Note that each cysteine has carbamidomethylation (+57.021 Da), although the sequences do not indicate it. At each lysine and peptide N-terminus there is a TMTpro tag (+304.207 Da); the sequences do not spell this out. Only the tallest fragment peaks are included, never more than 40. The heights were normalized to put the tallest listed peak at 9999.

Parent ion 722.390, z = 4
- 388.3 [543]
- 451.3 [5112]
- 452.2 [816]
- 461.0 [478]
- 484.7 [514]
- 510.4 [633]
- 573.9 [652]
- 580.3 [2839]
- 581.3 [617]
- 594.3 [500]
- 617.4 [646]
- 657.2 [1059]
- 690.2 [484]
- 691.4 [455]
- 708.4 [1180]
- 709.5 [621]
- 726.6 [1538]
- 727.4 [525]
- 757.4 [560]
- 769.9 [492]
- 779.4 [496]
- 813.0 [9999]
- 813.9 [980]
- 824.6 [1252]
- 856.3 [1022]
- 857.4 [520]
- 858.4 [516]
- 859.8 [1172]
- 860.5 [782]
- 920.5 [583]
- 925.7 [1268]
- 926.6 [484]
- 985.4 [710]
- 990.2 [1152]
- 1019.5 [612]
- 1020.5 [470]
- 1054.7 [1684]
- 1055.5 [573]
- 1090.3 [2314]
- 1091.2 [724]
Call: SSDYYVKPVAMEEAQEK
How sure: 99%
Modified residues: only the fixed ones; Chemical formula: C110[13C]21H207N23[15N]6O40S; Matched intensity: 50%; Cleavages seen: 11 of 16; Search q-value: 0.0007; Source protein: S-arrestin (SAG, P10523); Protein positions: 255-271; Protein's organism: Homo sapiens; Neutral mass: 2885.531 Da; Order not shown by the fragments: S1-D3, V6-K7, P8-V9, M11-E12
Fragment assignments:
451.3,y1
452.2,y1 M+1
580.3,y2
581.3,y2 M+1
594.3,b3
708.4,y3
709.5,y3 M+1
726.6,b7++
757.4,b4
779.4,y4
824.6,b9++
859.8,b10++
920.5,b5
925.7,b11++ or y11-H2O++
990.2,b12++
1054.7,b13++
1090.3,b14++

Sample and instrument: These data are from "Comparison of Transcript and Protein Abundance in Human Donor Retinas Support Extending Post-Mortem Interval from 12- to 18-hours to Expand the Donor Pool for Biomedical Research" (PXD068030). The sample under study is from Homo sapiens. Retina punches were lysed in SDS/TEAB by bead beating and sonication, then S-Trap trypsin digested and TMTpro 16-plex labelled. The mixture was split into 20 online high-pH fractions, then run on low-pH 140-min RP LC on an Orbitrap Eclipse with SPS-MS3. Recorded for this sample: material: retina (macular punch inferior to fovea); mixed in multiplex: post-mortem interval 12 h and 18 h, 7 donors; fraction: high pH fraction 25% acetonitrile. Enzymatic digestion was performed using trypsin. Instrument and fragmentation method: Orbitrap Eclipse, CID. The fragment scans are low resolution (about ±0.5 m/z).